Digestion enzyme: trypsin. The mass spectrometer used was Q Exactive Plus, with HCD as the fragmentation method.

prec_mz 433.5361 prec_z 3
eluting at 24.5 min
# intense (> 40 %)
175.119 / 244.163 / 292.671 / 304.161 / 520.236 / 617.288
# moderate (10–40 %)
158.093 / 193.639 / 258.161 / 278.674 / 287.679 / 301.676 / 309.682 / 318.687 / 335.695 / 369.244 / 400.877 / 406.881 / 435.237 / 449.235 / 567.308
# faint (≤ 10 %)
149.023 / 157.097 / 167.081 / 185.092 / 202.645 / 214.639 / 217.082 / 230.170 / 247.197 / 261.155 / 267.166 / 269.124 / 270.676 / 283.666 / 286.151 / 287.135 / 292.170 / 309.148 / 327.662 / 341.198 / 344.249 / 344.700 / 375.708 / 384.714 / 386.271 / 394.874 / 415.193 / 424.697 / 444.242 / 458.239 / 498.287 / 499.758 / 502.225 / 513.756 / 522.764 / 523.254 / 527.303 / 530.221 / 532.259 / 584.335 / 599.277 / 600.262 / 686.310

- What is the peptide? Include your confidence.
  (+229.16)-RES(+79.97)PSEER
ID confidence: confident, 99%

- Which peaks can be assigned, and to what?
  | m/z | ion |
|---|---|
| 157.097 | PS-28 internal |
| 158.093 | y1-17 |
| 167.081 | PS-18 internal |
| 175.119 | y1 |
| 185.092 | PS internal |
| 193.639 | b1^2 |
| 217.082 | SE internal |
| 230.170 | cleaved tag |
| 258.161 | b2^2 |
| 286.151 | y2-18 |
| 287.135 | y2-17 |
| 292.671 | b3-98^2 |
| 304.161 | y2 |
| 309.148 | y5^2 |
| 341.198 | b4-98^2 |
| 384.714 | b5-98^2 |
| 386.271 | b1 |
| 400.877 | parent-98^3 |
| 415.193 | y3-18 |
| 424.697 | b5-18^2 |
| 449.235 | b6-98^2 |
| 498.287 | b2-17 |
| 502.225 | y4-18 |
| 513.756 | b7-98^2 |
| 520.236 | y4 |
| 584.335 | b3-98 |
| 599.277 | y5-18 |
| 600.262 | y5-17 |
| 617.288 | y5 |
| 686.310 | y6-98 |